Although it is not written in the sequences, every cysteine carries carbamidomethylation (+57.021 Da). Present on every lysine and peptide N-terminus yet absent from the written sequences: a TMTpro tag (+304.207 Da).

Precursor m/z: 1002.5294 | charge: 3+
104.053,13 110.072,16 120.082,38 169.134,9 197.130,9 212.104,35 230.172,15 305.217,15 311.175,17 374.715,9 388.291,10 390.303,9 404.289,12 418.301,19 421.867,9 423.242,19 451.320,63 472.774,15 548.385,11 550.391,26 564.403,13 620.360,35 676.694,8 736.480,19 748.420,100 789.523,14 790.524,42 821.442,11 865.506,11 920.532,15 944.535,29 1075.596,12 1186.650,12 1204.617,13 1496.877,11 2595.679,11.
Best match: LSDQPVMEASFPNVSSFEWVK (near certain)
PTMs: only the fixed ones | Theoretical neutral mass: 3004.5501 Da | Mass error: +5.4 ppm | Explained intensity: 67% | Cleavages seen: 11 of 20 | Protein match: Prolyl endopeptidase-like (Prepl, Q8C167) | Species: Mus musculus | Neutral mass: 3004.566 Da | Order not shown by the fragments: S2-D3, P5-V6, A9-V14, S15-F17
Peak identities: 748.420: b4, 451.320: y1, 120.082: imm. F, 620.360: b3, 212.104: PN internal, 944.535: b6, 550.391: y2, 736.480: y3, 418.301: b1, 311.175: PNV internal, 305.217: intact tag, 104.053: imm. M, 1204.617: b8, 1186.650: y7, 1075.596: b7, 865.506: y4, 390.303: a1, 169.134: PV-CO internal, 197.130: PV internal

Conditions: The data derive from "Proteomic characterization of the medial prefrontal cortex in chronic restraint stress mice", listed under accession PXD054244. The specimen is from Mus musculus. The sample: material: medial prefrontal cortex. The digesting enzyme was trypsin. MS instrument: Orbitrap Fusion Lumos.